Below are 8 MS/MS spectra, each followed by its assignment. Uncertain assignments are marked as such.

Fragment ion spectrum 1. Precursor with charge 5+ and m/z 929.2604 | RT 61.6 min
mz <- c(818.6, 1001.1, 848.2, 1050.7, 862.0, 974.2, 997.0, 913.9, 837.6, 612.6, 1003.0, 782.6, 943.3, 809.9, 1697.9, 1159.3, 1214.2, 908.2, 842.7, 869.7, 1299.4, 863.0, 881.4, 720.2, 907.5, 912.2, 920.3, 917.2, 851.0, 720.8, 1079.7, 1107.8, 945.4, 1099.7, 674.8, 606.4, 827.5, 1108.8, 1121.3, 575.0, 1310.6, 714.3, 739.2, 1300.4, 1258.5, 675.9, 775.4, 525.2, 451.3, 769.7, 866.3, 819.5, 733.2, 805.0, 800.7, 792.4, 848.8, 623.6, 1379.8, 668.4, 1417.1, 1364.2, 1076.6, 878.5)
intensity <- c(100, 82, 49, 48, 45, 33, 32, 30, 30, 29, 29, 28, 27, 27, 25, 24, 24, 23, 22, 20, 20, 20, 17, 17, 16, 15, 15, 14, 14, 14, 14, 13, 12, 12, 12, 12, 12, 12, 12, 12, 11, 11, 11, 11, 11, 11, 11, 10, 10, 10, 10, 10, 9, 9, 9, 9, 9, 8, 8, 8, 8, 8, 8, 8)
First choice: (+304.21)-QSPDHPTVGAGVLHITENGPTEVDYSPSDMQDSSLSHK(+304.21) at M+1
Confidence in the match: fairly confident, 95%
Alternative assignments: none
Peak labels:
818.6: y12^2+
1001.1: y15^2+
848.2: b22^3+
1050.7: y16^2+
862.0: y13^2+
974.2: b25^3+
612.6: b9^2+
1003.0: b26^3+
782.6: b13^2+
1159.3: y30^3+
1214.2: y19^2+
881.4: b23^3+
907.5: b15^2+
851.0: b14^2+
1079.7: b18^2+
714.3: b4-H2O
739.2: b19^3+
1258.5: y33^3+
451.3: y1
1364.2: y22^2+

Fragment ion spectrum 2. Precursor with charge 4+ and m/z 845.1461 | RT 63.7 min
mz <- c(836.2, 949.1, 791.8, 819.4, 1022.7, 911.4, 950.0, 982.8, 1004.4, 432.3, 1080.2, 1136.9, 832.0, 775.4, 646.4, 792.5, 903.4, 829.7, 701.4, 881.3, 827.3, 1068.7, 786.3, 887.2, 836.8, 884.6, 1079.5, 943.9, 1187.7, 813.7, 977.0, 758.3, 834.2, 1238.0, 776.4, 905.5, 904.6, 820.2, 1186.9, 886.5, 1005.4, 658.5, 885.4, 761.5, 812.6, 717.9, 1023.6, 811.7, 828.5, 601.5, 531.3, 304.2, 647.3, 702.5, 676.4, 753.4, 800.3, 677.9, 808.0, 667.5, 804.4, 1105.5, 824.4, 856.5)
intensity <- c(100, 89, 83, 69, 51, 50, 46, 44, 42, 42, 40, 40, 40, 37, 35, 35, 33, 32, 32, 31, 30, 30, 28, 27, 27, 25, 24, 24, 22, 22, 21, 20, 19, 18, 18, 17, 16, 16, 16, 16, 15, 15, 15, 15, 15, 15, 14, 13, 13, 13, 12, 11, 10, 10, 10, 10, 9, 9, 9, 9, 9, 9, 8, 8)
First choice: (+304.21)-APLDPELHQESDMEFNNTTQEDVQER at M+1
Confidence in the match: confident, 98%
Alternative assignments: none
Peak labels:
949.1: b14^2+
1022.7: b15^2+
1004.4: y8
432.3: y3
1136.9: b17^2+
775.4: y6
646.4: y5
903.4: y7
701.4: b4
884.6: b13^2+
1079.5: b16^2+
758.3: y6-NH3
776.4: y6 M+1
904.6: y7 M+1
1186.9: b18^2+
1005.4: y8 M+1
761.5: b11^2+
717.9: b10^2+
531.3: y4
304.2: y2
647.3: y5 M+1
702.5: b4 M+1
667.5: y11^2+
1105.5: y9

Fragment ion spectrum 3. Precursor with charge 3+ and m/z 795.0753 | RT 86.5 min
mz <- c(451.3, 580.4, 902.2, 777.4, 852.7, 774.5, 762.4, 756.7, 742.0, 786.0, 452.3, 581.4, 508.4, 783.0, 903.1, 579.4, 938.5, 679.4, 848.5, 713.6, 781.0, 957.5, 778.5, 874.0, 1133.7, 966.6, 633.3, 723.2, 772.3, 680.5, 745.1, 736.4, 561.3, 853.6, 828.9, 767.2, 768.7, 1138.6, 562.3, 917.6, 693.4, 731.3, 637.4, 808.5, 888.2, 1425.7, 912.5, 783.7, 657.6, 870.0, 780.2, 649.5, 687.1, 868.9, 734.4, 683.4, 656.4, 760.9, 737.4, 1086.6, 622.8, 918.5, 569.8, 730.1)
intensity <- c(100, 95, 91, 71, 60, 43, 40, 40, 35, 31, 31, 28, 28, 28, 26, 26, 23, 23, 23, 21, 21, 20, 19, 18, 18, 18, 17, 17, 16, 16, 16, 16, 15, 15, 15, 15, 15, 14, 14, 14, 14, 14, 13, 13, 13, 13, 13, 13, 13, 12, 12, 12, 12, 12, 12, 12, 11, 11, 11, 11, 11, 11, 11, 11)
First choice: (+304.21)-VTLLDASEYEC(+45.99)EVEK(+304.21) at M+1
Confidence in the match: confident, 99%
Alternative assignments: none
Peak labels:
451.3: y1
580.4: y2
902.2: b13^2+
852.7: b12^2+
452.3: y1 M+1
581.4: y2 M+1
679.4: y3
957.5: y5
1133.7: b8
966.6: b14^2+
917.6: b6
808.5: y4
1425.7: b10
1086.6: y6

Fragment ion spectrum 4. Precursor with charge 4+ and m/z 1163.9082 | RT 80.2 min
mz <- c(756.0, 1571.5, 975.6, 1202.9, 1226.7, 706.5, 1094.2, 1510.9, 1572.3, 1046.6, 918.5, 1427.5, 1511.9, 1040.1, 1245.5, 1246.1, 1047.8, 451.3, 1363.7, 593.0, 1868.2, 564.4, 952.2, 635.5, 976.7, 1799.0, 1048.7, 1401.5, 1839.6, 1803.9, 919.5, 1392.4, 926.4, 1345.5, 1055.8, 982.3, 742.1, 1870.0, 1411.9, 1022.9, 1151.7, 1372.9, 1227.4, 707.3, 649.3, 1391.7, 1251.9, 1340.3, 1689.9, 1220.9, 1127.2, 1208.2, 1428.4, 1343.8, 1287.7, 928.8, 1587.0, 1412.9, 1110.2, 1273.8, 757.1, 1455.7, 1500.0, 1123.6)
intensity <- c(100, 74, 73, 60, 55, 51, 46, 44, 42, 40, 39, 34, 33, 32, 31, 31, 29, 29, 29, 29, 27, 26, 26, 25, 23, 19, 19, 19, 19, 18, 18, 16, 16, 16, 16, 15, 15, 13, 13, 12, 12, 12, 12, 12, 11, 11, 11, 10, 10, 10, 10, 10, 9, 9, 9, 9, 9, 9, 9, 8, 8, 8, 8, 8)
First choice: (+304.21)-K(+304.21)QGFDLNVPGGEIDASLK(+304.21)APDVDVNIAGPDAALK(+304.21) at M+1
Confidence in the match: fairly confident, 90%
Alternative assignments: none
Peak labels:
756.0: b8^2+
1571.5: y26^2+
975.6: y7
1202.9: b26^3+
1226.7: b27^3+
706.5: y4
1094.2: b23^3+
1510.9: b8
1046.6: y8
918.5: y6
1427.5: b19^2+
1511.9: b8 M+1
1040.1: b14^2+
1245.5: b28^3+
1047.8: y8 M+1
451.3: y1
1363.7: b32^3+
593.0: b5^2+
564.4: y2
952.2: b19^3+
635.5: y3
976.7: y7 M+1
1799.0: y15
1401.5: y22^2+
1803.9: b26^2+
919.5: y6 M+1
1055.8: b22^3+
1870.0: y16
1411.9: b7
1022.9: b21^3+
1151.7: y17^2+
1372.9: y11
649.3: b6^2+
1391.7: b18^2+
1251.9: y19^2+
1689.9: b24^2+
1127.2: b24^3+
1208.2: y18^2+
1287.7: y20^2+
1587.0: y13
1412.9: b7 M+1
1273.8: y10

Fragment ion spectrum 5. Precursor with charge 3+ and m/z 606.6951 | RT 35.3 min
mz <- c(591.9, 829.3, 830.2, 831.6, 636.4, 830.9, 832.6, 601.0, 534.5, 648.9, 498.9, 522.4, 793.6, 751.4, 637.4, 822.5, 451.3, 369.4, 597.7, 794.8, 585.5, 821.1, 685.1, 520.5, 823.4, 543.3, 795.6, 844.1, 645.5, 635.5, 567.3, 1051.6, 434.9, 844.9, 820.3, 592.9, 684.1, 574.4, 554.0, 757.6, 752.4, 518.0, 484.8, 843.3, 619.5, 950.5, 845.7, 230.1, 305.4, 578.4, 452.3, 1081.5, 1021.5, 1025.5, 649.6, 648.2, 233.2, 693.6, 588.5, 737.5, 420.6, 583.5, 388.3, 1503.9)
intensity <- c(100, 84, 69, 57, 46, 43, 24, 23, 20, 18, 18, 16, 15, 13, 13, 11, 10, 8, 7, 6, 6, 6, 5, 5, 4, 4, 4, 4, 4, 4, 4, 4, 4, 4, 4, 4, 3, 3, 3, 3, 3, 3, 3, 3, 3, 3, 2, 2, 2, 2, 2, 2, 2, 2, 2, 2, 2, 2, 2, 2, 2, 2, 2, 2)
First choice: (+304.21)-K(+304.21)MQAN(+0.98)NAK(+304.21)
Confidence in the match: fairly confident, 95%
Alternative assignments: none
Peak labels:
591.9: b5^2+
636.4: y3
601.0: parent-H2O^3+
534.5: b4^2+
648.9: b6^2+
498.9: b3^2+
522.4: y2
751.4: y4
637.4: y3 M+1
822.5: y5
451.3: y1
369.4: b1^2+
823.4: y5 M+1
434.9: b2^2+
752.4: y4 M+1
950.5: y6
452.3: y1 M+1
1081.5: y7
737.5: b1

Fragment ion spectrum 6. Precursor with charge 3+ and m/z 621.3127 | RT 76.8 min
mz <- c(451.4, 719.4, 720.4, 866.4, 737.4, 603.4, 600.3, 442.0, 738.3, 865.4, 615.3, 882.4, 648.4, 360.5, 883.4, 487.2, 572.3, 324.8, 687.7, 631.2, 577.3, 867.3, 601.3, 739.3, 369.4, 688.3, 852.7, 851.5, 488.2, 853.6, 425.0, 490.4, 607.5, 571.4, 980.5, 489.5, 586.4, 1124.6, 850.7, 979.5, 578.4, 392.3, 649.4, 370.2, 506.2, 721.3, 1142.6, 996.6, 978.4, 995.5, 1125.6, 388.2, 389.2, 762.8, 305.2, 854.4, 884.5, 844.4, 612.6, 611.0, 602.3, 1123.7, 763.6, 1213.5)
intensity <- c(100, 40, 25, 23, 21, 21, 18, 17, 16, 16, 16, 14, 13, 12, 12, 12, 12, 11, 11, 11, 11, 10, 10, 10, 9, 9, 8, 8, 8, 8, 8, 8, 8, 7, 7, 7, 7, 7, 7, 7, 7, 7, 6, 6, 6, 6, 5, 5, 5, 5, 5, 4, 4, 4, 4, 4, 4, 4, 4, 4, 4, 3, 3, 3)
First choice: (+304.21)-SNAAAYLQ(+0.98)HLC(+45.99)YR at M+1
Confidence in the match: leaning, 75%
Alternative assignments: (+304.21)-SNAAAYLQHLC(+45.99)YR at M+2, doubtful, 15%
Deamidation and a 13C precursor both add about 1 Da.
Peak labels under the best match:
719.4: b5
720.4: b5 M+1
866.4: y6
737.4: y5
600.3: y4
442.0: b6^2+
615.3: parent-H2O^3+
882.4: b6
648.4: b4
487.2: y3
572.3: y8^2+
324.8: b4^2+
577.3: b3
867.3: y6 M+1
369.4: y5^2+
688.3: b10^2+
490.4: y7^2+
607.5: y9^2+
1124.6: b8
979.5: y7
392.3: b1
649.4: b4 M+1
506.2: b2
1142.6: y8
995.5: b7
1125.6: b8 M+1
1213.5: y9

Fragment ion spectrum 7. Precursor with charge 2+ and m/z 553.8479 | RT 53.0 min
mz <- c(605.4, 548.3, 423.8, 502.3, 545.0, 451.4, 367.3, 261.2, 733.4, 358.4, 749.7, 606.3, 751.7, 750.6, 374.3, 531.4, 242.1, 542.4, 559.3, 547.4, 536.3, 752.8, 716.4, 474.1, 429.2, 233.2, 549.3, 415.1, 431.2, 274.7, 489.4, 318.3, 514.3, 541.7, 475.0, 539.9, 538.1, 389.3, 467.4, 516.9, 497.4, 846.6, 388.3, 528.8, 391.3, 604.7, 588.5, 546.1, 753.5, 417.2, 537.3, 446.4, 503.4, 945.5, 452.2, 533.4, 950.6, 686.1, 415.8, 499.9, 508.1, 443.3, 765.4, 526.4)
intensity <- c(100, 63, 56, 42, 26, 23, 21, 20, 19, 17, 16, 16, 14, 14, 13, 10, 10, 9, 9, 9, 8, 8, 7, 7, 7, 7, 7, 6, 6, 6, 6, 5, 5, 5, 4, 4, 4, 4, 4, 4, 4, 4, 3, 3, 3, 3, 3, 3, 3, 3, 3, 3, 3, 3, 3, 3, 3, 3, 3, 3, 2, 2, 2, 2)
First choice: LFLQGPK(+304.21)
Confidence in the match: confident, 99%
Alternative assignments: none
Peak labels:
605.4: y3
548.3: y2
423.8: y5^2+
502.3: b4
545.0: parent-H2O^2+
451.4: y1
367.3: y4^2+
261.2: b2
733.4: y4
606.3: y3 M+1
374.3: b3
531.4: y2-NH3 or a5
542.4: b5-NH3
559.3: b5
233.2: a2
549.3: y2 M+1
846.6: y5
503.4: b4 M+1
452.2: y1 M+1

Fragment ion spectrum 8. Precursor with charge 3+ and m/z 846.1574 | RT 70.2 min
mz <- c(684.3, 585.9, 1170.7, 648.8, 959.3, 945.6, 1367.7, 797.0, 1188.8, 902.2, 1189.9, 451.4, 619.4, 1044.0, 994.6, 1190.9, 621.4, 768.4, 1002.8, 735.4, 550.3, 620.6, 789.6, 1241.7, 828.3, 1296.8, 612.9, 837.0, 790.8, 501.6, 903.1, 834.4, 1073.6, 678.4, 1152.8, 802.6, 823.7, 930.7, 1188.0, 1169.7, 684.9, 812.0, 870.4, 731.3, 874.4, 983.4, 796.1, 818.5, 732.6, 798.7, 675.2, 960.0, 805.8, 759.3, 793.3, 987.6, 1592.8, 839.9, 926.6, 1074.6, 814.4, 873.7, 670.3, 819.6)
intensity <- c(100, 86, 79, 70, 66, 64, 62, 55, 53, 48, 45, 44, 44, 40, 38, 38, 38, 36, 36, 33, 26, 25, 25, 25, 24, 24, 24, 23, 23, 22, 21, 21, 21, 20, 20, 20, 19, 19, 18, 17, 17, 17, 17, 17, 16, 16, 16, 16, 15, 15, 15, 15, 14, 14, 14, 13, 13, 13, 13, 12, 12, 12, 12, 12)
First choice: (+304.21)-IPEIPADVVGALLFLEDYVR at M+3
Confidence in the match: doubtful, 25%
Alternative assignments: (+304.21)-LMAK(+304.21)MGFREGEGLGK(+304.21), doubtful, 10%; none of these, leaning, 65%
More than one peptide fits the precursor and some of the fragments.
Peak labels under the best match:
684.3: b11^2+
648.8: y11^2+ or b10^2+
945.6: y17^2+
797.0: b13^2+
870.4: b14^2+
796.1: y14-H2O^2+
675.2: b11-H2O^2+
1592.8: b13

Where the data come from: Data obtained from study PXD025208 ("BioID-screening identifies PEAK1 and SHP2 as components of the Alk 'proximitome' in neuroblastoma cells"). Sample: Homo sapiens. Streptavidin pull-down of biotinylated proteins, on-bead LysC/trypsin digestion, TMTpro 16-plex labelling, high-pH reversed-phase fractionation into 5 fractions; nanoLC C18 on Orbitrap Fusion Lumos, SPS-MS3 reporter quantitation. Recorded for this sample: strain: neuroblastoma cell line expressing inducible ALK-BirA*; material: cells; extract: streptavidin pull-down of biotinylated proteins. Proteolysis was carried out with trypsin. Acquisition: CID on Orbitrap Fusion Lumos. MS2 resolution: low (0.5 m/z tolerance).